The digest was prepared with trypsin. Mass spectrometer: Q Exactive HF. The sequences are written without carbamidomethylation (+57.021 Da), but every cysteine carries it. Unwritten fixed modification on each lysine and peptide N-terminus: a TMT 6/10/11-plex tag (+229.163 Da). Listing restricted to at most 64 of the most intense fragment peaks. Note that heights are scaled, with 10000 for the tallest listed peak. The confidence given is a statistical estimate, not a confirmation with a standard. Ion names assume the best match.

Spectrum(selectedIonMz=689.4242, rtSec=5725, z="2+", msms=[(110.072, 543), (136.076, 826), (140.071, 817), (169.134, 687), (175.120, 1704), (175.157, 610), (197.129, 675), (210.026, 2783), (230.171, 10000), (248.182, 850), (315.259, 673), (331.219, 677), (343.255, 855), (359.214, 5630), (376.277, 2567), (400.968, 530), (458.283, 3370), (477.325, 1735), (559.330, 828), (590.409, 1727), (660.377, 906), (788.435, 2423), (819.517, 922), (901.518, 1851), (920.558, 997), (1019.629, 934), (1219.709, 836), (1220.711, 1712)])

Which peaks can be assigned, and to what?
intact tag	230.171
a(1)+	331.219
b(1)+	359.214
y(1)+	376.277
b(2)+	458.283
y(2)+	477.325
b(3)+	559.330
y(3)+	590.409
b(4)+	660.377
b(5)+	788.435
y(5)+	819.517
b(6)+	901.518
y(6)+	920.558
y(7)+	1019.629

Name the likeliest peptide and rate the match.
EVTTQLTK, almost certain, 99%

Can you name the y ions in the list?
y1, y2, y3, y5, y6 and y7.